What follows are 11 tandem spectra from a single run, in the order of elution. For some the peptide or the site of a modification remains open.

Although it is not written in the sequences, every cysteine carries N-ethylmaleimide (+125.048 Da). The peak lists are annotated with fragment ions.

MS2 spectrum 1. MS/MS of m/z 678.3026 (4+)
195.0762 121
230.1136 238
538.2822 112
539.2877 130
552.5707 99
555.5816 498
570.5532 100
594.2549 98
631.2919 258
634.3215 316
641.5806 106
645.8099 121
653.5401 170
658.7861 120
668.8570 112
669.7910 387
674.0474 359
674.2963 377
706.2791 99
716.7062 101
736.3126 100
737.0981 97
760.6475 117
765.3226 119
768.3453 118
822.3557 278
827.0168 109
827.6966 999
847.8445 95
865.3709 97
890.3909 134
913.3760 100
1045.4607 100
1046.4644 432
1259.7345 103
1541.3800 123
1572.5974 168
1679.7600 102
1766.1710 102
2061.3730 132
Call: no reliable match

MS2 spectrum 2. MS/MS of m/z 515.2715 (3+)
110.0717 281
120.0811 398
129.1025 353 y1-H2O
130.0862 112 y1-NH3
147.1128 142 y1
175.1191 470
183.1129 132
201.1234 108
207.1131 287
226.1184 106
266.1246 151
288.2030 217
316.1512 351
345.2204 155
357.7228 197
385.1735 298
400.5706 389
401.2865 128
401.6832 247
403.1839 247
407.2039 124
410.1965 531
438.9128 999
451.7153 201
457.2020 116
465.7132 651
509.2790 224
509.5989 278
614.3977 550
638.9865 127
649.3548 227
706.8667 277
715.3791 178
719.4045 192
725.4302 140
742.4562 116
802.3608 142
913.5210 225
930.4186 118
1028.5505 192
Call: LKDCSVRVGDTPK isolated at M+1
Confidence: unlikely, 30%
Close rivals: KKMANVGLADLCR [unlikely, 10%]
More than one sequence is compatible with the scan.

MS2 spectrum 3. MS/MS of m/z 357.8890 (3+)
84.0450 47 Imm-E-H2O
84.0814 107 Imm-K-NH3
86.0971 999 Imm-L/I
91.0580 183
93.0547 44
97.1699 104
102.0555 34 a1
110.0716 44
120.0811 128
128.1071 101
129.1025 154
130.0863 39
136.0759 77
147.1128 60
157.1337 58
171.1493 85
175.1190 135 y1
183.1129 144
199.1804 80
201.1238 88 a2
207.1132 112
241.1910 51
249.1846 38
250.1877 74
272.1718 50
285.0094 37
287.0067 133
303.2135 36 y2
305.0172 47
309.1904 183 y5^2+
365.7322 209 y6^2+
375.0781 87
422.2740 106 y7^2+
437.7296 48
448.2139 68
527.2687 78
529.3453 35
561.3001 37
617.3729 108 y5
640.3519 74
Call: EVLLSNIKR
Confidence: likely, 80%

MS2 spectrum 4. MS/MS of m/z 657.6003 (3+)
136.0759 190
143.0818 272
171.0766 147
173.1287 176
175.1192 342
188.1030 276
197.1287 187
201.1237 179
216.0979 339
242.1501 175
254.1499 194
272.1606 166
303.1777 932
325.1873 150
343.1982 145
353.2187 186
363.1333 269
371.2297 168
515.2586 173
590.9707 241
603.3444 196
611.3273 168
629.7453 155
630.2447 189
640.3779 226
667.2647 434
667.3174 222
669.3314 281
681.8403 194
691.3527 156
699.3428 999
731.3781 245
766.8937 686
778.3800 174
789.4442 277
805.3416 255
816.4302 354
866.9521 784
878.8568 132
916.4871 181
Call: no peptide assigned

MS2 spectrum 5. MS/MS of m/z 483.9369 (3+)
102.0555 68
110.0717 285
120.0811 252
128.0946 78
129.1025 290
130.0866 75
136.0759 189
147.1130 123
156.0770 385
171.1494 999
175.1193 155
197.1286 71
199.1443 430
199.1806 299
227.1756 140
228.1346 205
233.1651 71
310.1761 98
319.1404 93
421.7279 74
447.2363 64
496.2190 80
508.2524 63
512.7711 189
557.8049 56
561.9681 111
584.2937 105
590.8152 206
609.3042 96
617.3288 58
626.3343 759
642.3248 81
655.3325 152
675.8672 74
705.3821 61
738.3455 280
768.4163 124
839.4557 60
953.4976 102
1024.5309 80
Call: not identified

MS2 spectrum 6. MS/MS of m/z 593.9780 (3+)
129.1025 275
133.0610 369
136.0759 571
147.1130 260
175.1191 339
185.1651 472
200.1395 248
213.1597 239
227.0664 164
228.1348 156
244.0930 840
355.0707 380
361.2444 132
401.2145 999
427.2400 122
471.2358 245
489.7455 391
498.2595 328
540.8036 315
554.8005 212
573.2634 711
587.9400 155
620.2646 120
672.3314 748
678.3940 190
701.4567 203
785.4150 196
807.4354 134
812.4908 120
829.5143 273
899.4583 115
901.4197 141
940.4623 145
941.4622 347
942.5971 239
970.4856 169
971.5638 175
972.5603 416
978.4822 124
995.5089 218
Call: unassigned

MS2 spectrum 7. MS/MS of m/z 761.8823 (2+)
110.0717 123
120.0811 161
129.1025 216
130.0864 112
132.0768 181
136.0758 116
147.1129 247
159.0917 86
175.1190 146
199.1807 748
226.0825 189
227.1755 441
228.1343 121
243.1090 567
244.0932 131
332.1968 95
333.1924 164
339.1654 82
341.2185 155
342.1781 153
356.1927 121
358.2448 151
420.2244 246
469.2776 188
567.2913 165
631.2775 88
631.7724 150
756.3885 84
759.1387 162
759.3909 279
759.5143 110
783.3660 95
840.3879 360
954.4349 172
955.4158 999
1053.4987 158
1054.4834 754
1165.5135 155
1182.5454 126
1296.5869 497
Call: no reliable match

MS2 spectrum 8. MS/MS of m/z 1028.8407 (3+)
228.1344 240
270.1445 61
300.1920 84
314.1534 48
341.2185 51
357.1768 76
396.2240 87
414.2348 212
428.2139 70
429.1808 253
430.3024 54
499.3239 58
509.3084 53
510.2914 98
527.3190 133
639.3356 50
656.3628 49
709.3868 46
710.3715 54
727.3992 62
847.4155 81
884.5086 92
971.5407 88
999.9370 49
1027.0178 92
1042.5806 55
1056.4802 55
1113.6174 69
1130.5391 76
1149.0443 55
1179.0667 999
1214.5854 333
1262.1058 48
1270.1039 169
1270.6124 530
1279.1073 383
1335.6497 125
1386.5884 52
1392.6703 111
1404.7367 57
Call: no peptide assigned

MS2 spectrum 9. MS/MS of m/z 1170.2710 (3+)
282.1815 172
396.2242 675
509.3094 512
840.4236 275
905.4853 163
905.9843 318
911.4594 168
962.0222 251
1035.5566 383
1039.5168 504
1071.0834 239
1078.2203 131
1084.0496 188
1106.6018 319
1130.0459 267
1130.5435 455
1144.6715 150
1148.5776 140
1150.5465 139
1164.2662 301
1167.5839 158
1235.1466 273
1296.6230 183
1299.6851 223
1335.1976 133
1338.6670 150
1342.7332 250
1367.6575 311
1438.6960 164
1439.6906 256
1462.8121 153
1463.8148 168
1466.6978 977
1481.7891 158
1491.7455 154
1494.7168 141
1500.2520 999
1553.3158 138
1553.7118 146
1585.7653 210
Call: not identified

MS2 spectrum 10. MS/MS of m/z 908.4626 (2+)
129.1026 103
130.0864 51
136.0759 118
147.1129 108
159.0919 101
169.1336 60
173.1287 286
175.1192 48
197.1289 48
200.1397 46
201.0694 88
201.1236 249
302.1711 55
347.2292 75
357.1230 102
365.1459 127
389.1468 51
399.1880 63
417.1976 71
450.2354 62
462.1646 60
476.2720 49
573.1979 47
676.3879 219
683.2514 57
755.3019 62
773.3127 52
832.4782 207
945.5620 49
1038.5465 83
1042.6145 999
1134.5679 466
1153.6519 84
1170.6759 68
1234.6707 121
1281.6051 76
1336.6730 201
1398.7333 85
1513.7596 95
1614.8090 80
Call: no confident match
Some peaks fit a peptide that may have been co-isolated: SLTDCQPLGVSLESLK/2 at m/z 907.96, with 147.1129 y1; 201.1236 b2; 302.1711 b3; 347.2292 y3; 417.1976 b4; 476.2720 y4; 676.3879 y6; 773.3127 b6; 832.4782 y8; 945.5620 y9; 1042.6145 y10; 1170.6759 y11; 1398.7333 y12; 1513.7596 y13; 1614.8090 y14

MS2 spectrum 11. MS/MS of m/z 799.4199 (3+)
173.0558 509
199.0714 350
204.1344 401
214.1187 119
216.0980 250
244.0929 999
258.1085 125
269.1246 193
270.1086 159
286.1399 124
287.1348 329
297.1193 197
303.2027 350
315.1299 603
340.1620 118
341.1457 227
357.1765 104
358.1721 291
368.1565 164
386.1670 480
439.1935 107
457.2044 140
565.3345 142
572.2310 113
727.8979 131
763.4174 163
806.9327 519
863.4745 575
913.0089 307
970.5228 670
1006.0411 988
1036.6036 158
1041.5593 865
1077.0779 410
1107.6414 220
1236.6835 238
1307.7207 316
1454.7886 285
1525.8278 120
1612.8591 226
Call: no reliable match

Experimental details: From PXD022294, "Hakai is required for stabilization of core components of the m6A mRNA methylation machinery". Sample species: Drosophila melanogaster. The sample: strain: S2R+; material: cells; genotype: control knockdown (lacZ dsRNA). For digestion, trypsin was used. Spectra from Q Exactive Plus, fragmentation method HCD.